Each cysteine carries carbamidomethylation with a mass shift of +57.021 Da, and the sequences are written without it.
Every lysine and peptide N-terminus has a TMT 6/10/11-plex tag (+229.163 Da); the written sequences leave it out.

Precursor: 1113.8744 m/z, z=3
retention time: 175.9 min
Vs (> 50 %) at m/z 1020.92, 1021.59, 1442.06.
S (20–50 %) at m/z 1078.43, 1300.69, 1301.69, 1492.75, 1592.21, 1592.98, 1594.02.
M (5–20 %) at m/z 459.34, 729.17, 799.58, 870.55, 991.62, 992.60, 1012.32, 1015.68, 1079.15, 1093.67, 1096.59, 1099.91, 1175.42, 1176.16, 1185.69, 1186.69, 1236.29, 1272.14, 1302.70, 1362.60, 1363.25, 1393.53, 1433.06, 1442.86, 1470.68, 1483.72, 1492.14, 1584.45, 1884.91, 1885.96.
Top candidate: QTPGWAWEDRPSSTGSTQFPYNPLTMR
Certainty: 90%
Mods: only the fixed ones; Precursor error: +1.0 ppm; Cleavages seen: 9 of 26; From protein: Nuclear receptor corepressor 1 (NCOR1, O75376); Location: 2365-2391; Species: Homo sapiens; Order not fixed by the main ion series: P3-W5, W7-E8, P11-F19, P20-N22, P23-R27
Peak identities: y8 = 991.62; y18^2 = 1020.92; y19^2 +D = 1078.43; y26^2 = 1492.14; b2 +QT = 459.34; b5 +PGW = 799.58; b6 +A = 870.55; b8 +WE = 1185.69; b9 +D = 1300.69; b10^2 +R = 729.17; b19^2 = 1175.42; b22^2 +PYN = 1362.60; y25-17^2 = 1433.06; y8+i = 992.60; b9+i = 1301.69

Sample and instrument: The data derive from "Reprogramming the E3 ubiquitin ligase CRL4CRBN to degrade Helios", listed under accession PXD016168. Taxon: Homo sapiens. Experimental condition: run type: fraction series; strain: Jurkat; material: cells; health: T-cell acute lymphoblastic leukemia cell line; time: 4 hours; tmt channels: vehicle (DMSO) x3, ALV1 1 µM, ALV2 1 µM; fraction: 16. The protease here was trypsin. These are CID spectra acquired on Orbitrap Fusion Lumos. MS2 resolution: low (0.5 m/z tolerance).